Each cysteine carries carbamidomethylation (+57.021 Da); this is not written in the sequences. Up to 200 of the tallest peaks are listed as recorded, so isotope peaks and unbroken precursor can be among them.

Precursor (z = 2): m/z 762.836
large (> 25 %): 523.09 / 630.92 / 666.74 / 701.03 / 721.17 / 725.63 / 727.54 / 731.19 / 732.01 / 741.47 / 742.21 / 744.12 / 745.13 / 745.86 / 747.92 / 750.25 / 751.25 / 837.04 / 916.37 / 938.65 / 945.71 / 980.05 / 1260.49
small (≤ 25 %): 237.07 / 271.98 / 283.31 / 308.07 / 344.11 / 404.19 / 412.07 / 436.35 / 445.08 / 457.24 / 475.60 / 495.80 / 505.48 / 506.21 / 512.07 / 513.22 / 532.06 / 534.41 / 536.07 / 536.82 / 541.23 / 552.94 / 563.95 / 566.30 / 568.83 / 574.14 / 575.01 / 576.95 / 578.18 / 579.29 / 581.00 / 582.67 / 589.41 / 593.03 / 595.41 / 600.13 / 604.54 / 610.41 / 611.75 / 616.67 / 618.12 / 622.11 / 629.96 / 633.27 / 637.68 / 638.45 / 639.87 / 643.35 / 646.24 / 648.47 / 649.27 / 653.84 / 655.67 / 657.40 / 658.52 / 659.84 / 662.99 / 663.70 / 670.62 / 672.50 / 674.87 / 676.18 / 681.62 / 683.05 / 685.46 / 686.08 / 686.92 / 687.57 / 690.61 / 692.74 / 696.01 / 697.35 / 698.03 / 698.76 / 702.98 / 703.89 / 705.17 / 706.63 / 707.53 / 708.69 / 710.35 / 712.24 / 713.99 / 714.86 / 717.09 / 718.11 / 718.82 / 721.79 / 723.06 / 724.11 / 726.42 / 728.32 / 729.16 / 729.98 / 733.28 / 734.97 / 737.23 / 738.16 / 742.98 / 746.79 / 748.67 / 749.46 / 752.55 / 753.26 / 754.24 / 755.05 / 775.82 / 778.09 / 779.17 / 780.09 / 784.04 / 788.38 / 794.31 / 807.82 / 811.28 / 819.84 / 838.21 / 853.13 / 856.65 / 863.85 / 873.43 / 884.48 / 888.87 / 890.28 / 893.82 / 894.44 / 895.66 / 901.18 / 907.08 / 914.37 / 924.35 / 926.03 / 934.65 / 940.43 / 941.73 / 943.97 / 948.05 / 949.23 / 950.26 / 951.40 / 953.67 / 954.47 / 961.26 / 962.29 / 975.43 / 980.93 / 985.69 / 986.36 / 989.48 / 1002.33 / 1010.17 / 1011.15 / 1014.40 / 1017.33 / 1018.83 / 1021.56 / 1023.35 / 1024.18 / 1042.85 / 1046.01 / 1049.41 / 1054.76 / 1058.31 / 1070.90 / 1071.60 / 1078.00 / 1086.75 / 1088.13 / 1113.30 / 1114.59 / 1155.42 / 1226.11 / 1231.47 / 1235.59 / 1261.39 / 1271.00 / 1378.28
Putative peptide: TYFYLNEASCEK
Probability: 90%
Close rivals: none
Modifications: only the fixed ones
Chemical formula: C68H97N15O23S
Backbone bonds with an ion: 8 of 11
Measured neutral mass: 1523.657 Da
Order not shown by the fragments: E7-A8, S9-E11
Matched peaks:
237.07,a2+
412.07,b3+
523.09,y4+
575.01,b4+
630.92,y10++
712.24,y11++
723.06,y6+
837.04,y7+
950.26,y8+
951.40,y8+ M+1
1002.33,b8+
1113.30,y9+
1260.49,y10+
1261.39,y10+ M+1
1378.28,b11+

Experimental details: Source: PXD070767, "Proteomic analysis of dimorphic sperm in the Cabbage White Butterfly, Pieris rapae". Sample organism: Pieris rapae rapae. Sample details: health: wild-caught adult male. Enzyme used for proteolysis: trypsin. Run on Orbitrap Fusion Lumos, fragmented with CID. The fragment scans are low resolution (about ±0.5 m/z).